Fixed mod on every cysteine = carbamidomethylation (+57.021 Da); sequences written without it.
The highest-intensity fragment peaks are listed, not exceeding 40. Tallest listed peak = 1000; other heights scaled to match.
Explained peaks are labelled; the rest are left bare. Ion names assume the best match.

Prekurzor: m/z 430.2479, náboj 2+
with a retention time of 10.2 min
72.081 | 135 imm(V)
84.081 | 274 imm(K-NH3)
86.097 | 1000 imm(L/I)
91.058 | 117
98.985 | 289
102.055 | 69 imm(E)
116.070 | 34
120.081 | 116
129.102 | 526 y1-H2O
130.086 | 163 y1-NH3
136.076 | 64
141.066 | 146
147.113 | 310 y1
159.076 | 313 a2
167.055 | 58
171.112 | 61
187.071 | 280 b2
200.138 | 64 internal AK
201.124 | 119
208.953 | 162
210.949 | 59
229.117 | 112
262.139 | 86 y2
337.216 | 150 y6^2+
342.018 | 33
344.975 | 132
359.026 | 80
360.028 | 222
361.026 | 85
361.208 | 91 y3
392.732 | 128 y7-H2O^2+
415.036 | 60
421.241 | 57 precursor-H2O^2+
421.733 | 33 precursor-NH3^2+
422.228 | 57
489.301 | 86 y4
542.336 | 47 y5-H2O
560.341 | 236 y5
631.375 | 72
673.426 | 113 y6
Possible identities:
1. GEIAKVDK | 0.99
Error: +0.2 ppm
Matched intensity: 67%
Cleavages seen: 6 of 7
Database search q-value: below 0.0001
Order taken from the database: G1-E2

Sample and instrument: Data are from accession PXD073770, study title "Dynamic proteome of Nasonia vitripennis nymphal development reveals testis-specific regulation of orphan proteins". Organism: Nasonia vitripennis. The peptides result from digestion with trypsin. The peptides were measured on Q Exactive HF.